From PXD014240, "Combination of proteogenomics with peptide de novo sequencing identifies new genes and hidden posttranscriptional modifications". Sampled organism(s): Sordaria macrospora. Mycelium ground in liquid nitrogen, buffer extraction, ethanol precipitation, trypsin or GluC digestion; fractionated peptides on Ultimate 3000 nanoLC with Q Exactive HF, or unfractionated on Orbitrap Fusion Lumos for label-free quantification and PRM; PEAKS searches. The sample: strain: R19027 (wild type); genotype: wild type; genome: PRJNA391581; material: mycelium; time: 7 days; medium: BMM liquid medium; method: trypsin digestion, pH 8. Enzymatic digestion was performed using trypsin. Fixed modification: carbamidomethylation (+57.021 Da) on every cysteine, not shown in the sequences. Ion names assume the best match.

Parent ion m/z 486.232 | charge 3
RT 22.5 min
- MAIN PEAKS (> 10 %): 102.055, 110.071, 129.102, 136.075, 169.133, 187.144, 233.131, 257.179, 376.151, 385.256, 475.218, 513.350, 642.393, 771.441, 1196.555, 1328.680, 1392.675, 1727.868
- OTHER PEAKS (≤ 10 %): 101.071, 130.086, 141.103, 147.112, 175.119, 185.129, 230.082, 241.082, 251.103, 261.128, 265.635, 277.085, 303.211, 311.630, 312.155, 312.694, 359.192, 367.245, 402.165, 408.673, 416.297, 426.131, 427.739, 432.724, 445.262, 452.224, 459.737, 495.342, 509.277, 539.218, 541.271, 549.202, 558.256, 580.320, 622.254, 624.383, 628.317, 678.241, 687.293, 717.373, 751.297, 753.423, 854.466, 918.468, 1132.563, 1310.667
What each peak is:
147.112 → y1+ +K
303.211 → y2+ +R
416.297 → y3+ +L
513.350 → y4+ +P
257.179 → y4++
642.393 → y5+ +E
771.441 → y6+ +E
918.468 → y7+ +M[Oxidation]
459.737 → y7++
541.271 → y8++ +Y
1196.555 → y9+ +D
261.128 → b2+ +M[Oxidation]I
376.151 → b3+ +D
539.218 → b4+ +Y
129.102 → y1-H2O+
130.086 → y1-NH3+
495.342 → y4-H2O+
624.383 → y5-H2O+
312.694 → y5-H2O++
753.423 → y6-H2O+
854.466 → y7-CH4SO+
427.739 → y7-CH4SO++
1132.563 → y9-CH4SO+
312.155 → b3-CH4SO+
475.218 → b4-CH4SO+
622.254 → b5-CH4SO+
751.297 → b6-CH4SO+
233.131 → a2+
277.085 → internal M[Oxidation]E
367.245 → internal PLR
426.131 → internal DYM[Oxidation]
102.055 → imm(E)
136.075 → imm(Y)
Top candidate: M[Oxidation]IDYM[Oxidation]EEPLRK
Chance of being right: 99%
Next best: -
Modified residues: oxidation on M1 and oxidation on M5
Chemical formula: C62H101N15O21S2
Calculated mass: 1455.6738 Da
Share of listed intensity explained: 64%
Bonds covered: 9 of 10
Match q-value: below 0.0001
Source protein: AP complex subunit beta (SMACR_06034, A0A8S8ZAG0)
Stretches of unproven order: M1-I2